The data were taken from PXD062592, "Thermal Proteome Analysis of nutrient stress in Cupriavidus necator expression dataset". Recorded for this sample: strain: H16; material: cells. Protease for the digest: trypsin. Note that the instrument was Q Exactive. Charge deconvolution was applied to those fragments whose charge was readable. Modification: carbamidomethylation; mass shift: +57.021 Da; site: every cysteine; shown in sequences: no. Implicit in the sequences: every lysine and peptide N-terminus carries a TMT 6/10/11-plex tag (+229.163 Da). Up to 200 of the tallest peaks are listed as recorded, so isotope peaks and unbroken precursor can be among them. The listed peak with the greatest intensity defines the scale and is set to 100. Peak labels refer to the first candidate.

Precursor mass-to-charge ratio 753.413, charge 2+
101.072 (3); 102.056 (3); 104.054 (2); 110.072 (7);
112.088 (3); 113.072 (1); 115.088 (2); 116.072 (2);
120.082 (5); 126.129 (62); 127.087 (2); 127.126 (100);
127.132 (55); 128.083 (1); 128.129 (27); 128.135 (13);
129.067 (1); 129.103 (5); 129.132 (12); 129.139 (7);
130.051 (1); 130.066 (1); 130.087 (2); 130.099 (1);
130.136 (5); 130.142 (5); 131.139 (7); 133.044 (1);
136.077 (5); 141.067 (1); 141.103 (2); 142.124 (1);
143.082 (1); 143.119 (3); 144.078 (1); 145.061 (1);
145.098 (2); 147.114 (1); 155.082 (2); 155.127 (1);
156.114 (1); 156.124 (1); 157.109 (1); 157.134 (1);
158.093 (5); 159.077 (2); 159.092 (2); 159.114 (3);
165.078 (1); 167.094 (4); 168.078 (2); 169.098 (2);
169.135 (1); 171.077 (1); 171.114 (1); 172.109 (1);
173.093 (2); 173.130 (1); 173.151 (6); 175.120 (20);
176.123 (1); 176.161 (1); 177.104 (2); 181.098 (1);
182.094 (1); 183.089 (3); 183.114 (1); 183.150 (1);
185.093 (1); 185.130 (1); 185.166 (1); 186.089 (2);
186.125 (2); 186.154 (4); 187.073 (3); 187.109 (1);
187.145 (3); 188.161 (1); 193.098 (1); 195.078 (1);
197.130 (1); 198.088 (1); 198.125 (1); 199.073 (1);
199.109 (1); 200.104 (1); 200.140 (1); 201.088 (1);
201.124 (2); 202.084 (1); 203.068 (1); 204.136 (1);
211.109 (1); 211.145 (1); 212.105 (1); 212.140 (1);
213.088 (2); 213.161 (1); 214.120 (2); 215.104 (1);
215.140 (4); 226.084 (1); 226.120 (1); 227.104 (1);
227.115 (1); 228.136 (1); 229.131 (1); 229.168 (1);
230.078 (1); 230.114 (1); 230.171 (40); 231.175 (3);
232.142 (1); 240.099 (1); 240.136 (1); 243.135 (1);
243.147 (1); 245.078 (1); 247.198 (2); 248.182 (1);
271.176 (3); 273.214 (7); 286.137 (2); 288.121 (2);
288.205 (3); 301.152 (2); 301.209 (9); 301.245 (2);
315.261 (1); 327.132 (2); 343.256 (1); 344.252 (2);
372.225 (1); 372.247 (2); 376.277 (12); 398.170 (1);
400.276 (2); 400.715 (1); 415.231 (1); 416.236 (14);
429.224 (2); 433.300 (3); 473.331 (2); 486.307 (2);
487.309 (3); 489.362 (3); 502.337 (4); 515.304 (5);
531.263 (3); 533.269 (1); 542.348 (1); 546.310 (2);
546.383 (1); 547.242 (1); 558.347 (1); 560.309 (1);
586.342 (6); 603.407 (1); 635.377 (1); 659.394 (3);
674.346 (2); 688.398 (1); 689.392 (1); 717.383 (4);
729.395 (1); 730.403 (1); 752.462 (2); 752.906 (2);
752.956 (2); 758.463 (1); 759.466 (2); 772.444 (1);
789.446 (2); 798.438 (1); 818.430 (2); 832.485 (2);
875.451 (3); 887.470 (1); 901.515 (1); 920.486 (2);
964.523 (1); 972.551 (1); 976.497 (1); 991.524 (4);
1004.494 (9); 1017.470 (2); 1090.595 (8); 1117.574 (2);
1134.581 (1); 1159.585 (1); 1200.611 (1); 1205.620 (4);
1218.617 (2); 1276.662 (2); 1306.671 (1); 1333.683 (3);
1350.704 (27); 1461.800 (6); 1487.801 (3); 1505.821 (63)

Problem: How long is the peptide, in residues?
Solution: 12 residues.

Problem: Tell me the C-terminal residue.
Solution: R, that is, arginine.

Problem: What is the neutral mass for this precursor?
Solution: 1504.811 Da [(m/z − 1.00728) × 2].

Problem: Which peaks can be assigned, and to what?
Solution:
175.120 y1
288.205 y2
502.337 y4
688.398 y6
789.446 y7
920.486 y8
991.524 y9
1090.595 y10
1205.620 y11
301.209 b1
416.236 b2
515.304 b3
586.342 b4
717.383 b5
818.430 b6
875.451 b7
1004.494 b8
1117.574 b9
1218.617 b10
157.109 y1-H2O
158.093 y1-NH3
271.176 y2-NH3
372.225 y3-NH3
1200.611 b10-H2O
273.214 a1
487.309 a3
558.347 a4
689.392 a5
976.497 a8
1505.821 p
288.121 int. TGE
102.056 Imm-E
104.054 Imm-M
112.088 Imm-R-NH3
230.171 cleaved tag
126.129 reporter
127.126 reporter
127.132 reporter
128.129 reporter
128.135 reporter
129.132 reporter
129.139 reporter
130.136 reporter
130.142 reporter
131.139 reporter
176.123 y1 M+1
231.175 cleaved tag M+1

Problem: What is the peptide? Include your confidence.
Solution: ADVAMTGEITLR, probability 99%

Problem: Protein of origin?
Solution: Lon protease (lon, Q0KBK2), residues 702 to 713.

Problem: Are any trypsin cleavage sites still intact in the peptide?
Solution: None were missed.

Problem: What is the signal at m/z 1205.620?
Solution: The identity of the m/z 1205.620 peak is y11: the last 11 residues (DVAMTGEITLR), charge 1+.

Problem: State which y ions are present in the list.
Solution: y1, y2, y4, y6, y7, y8, y9, y10 and y11.